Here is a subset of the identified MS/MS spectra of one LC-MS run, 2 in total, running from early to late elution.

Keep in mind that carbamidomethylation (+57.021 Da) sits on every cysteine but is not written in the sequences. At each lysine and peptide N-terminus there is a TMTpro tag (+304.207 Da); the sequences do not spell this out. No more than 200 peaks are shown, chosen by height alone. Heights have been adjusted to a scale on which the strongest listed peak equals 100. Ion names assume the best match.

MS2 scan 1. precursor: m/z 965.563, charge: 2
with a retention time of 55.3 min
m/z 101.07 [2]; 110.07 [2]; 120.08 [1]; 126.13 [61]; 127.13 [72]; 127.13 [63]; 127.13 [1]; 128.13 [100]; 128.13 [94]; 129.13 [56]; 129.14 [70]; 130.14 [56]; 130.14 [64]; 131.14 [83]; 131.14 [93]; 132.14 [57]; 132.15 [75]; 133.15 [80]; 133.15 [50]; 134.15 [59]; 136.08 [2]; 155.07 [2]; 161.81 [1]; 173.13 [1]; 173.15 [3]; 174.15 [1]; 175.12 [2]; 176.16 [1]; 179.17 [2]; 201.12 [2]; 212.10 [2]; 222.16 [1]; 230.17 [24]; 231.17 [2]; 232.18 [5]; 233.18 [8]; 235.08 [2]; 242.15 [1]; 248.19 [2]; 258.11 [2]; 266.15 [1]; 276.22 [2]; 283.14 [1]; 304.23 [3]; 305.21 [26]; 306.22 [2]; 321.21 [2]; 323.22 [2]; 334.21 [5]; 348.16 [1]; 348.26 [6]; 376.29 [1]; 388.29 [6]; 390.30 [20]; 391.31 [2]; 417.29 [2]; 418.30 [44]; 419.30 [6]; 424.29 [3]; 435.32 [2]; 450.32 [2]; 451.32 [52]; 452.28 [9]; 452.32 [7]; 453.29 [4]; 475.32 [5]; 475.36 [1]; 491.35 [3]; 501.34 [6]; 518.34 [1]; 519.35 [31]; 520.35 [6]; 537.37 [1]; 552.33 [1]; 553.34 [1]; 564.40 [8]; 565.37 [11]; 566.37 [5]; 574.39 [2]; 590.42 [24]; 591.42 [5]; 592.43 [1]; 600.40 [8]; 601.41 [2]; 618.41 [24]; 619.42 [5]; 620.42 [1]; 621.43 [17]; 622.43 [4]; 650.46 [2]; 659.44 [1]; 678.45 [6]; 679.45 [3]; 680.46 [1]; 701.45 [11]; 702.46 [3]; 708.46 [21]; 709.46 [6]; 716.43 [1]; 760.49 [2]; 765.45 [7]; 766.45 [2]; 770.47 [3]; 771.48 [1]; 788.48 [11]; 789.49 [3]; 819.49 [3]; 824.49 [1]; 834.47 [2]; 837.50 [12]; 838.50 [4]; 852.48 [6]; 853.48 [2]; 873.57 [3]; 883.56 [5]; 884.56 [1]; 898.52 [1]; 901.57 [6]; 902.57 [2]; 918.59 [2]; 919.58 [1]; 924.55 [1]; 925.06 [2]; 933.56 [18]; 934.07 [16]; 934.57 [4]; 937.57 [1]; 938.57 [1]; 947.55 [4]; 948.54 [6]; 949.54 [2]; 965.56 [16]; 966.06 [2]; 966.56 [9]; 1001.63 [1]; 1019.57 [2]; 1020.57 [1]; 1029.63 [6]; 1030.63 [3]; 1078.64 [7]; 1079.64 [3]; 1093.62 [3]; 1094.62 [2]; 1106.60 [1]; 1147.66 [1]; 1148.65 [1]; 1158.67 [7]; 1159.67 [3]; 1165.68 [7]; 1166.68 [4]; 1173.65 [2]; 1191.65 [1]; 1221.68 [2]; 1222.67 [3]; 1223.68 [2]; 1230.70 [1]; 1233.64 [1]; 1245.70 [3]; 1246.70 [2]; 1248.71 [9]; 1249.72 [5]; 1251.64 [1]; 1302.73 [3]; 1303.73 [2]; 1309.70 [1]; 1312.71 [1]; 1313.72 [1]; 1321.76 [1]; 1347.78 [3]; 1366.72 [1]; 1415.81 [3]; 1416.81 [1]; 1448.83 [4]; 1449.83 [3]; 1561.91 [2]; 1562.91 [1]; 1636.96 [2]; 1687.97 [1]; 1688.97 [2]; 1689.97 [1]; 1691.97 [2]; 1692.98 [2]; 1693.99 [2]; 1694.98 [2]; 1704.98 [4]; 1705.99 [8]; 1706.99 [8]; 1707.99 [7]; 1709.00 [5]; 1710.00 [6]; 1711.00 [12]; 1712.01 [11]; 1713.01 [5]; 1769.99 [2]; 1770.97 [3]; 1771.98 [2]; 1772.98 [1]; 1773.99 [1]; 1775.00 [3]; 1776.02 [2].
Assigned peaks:
  451.32 y1
  564.40 y2
  621.43 y3
  708.46 y4
  837.50 y5
  1078.64 y7
  1165.68 y8
  1312.71 y9
  418.30 b1
  519.35 b2
  618.41 b3
  765.45 b4
  852.48 b5
  1093.62 b7
  1222.67 b8
  1309.70 b9
  1366.72 b10
  819.49 y5-H2O
  948.54 y6-NH3
  1147.66 y8-H2O
  1148.65 y8-NH3
  1248.71 y9-CH4SO
  1347.78 y10-CH4SO
  1448.83 y11-CH4SO
  501.34 b2-H2O
  600.40 b3-H2O
  701.45 b4-CH4SO
  788.48 b5-CH4SO
  834.47 b5-H2O
  901.57 b6-CH4SO
  947.55 b6-H2O
  1029.63 b7-CH4SO
  1158.67 b8-CH4SO
  1245.70 b9-CH4SO
  1302.73 b10-CH4SO
  1415.81 b11-CH4SO
  390.30 a1
  491.35 a2
  590.42 a3
  824.49 a5
  933.56 p-CH4SO^2
  965.56 p^2
  173.13 internal TV-CO
  201.12 internal TV
  235.08 internal M[Oxidation]S
  242.15 internal LQ
  258.11 internal QE
  348.16 internal TVM[Oxidation]
  101.07 imm(Q)
  305.21 tag ion
  126.13 tag reporter
  127.13 tag reporter
  127.13 tag reporter
  127.13 tag reporter
  128.13 tag reporter
  128.13 tag reporter
  129.13 tag reporter
  129.14 tag reporter
  130.14 tag reporter
  130.14 tag reporter
  131.14 tag reporter
  131.14 tag reporter
  132.14 tag reporter
  132.15 tag reporter
  133.15 tag reporter
  133.15 tag reporter
  134.15 tag reporter
  306.22 tag ion 13C
  391.31 a1 13C
  419.30 b1 13C
  452.32 y1 13C
  520.35 b2 13C
  591.42 a3 13C
  592.43 a3 13C2
  601.41 b3-H2O 13C
  619.42 b3 13C
  620.42 b3 13C2
  622.43 y3 13C
  702.46 b4-CH4SO 13C
  709.46 y4 13C
  766.45 b4 13C
  789.49 b5-CH4SO 13C
  838.50 y5 13C
  853.48 b5 13C
  902.57 b6-CH4SO 13C
  934.07 p-CH4SO^2 13C
  934.57 p-CH4SO^2 13C2
  949.54 y6-NH3 13C
  966.06 p^2 13C
  1030.63 b7-CH4SO 13C
  1079.64 y7 13C
  1094.62 b7 13C
  1159.67 b8-CH4SO 13C
  1166.68 y8 13C
  1223.68 b8 13C
  1246.70 b9-CH4SO 13C
  1249.72 y9-CH4SO 13C
  1303.73 b10-CH4SO 13C
  1313.72 y9 13C
  1416.81 b11-CH4SO 13C
  1449.83 y11-CH4SO 13C
Proposed sequence: LTVM[Oxidation]SLQESGLK (0.99)
Observed mass: 1929.111 Da | Residues the ladder does not order: L6-Q7

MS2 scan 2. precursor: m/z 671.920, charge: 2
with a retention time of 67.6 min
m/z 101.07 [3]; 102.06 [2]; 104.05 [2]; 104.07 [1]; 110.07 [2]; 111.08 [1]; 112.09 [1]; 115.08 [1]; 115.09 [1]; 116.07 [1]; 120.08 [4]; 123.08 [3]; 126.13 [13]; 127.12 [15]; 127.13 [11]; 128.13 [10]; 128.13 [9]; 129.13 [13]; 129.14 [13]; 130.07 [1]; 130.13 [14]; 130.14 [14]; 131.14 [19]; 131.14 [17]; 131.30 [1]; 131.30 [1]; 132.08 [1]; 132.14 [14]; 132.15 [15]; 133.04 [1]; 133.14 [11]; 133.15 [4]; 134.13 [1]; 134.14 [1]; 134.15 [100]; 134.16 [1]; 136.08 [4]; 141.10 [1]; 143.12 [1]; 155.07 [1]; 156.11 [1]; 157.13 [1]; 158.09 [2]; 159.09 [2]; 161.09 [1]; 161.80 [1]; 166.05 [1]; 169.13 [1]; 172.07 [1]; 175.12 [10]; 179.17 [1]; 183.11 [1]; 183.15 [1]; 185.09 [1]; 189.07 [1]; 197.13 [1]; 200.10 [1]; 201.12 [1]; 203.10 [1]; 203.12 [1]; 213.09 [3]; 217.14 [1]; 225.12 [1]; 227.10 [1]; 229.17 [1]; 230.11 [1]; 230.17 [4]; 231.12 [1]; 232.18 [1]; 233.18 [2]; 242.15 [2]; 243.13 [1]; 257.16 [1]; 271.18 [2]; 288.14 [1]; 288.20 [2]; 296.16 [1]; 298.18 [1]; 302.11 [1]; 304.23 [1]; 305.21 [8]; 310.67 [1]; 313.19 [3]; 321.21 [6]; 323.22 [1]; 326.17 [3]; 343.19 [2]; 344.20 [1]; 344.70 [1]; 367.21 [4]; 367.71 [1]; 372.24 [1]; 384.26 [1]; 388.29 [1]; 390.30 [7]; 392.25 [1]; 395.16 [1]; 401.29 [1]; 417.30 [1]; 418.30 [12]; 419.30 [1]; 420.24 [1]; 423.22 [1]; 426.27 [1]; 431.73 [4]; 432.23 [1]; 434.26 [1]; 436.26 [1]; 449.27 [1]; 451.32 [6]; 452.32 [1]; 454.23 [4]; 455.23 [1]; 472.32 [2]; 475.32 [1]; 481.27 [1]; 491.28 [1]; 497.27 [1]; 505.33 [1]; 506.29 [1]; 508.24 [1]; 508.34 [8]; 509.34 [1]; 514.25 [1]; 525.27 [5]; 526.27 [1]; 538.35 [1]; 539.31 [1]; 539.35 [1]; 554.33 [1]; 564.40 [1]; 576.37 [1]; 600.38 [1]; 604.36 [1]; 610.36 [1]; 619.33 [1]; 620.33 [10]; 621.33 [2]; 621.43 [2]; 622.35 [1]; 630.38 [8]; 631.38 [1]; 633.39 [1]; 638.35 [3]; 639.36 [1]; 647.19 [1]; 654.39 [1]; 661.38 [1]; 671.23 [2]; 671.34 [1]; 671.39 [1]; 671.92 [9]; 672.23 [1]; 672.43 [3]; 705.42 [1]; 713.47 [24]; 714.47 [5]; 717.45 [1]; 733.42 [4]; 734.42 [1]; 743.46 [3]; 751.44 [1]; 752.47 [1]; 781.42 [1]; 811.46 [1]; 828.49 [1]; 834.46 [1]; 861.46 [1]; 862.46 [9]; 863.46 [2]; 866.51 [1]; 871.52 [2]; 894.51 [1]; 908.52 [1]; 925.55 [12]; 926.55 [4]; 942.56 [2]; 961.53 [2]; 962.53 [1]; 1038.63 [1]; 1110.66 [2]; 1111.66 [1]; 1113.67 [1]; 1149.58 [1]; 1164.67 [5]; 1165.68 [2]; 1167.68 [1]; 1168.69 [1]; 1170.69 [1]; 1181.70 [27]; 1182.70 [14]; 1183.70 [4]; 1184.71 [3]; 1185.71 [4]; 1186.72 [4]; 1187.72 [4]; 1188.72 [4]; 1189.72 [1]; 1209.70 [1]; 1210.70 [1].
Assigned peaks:
  175.12 y1
  288.20 y2
  401.29 y3
  472.32 y4
  600.38 y5
  713.47 y6
  828.49 y7
  925.55 y8
  418.30 b1
  630.38 b3
  743.46 b4
  871.52 b5
  942.56 b6
  158.09 y1-NH3
  271.18 y2-NH3
  384.26 y3-NH3
  811.46 y7-NH3
  908.52 y8-NH3
  390.30 a1
  671.92 p^2
  313.19 internal LQA
  326.17 internal PDL
  426.27 internal LQAI
  454.23 internal PDLQ
  525.27 internal PDLQA
  638.35 internal PDLQAI
  101.07 imm(Q)
  112.09 imm(R-NH3)
  305.21 tag ion
  126.13 tag reporter
  127.12 tag reporter
  127.13 tag reporter
  128.13 tag reporter
  128.13 tag reporter
  129.13 tag reporter
  129.14 tag reporter
  130.13 tag reporter
  130.14 tag reporter
  131.14 tag reporter
  131.14 tag reporter
  132.14 tag reporter
  132.15 tag reporter
  133.14 tag reporter
  133.15 tag reporter
  134.15 tag reporter
  419.30 b1 13C
  455.23 internal PDLQ 13C
  526.27 internal PDLQA 13C
  631.38 b3 13C
  639.36 internal PDLQAI 13C
  672.43 p^2 13C
  714.47 y6 13C
  926.55 y8 13C
Proposed sequence: LPDLQAILR (0.99)
Observed mass: 1341.825 Da | Residues the ladder does not order: none

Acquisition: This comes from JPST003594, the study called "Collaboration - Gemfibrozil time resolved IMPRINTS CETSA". organism=Homo sapiens. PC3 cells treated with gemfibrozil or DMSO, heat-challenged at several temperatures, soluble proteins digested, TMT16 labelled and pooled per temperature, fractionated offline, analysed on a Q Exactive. Protease for the digest: trypsin. Recorded with HCD fragmentation (instrument: Q Exactive).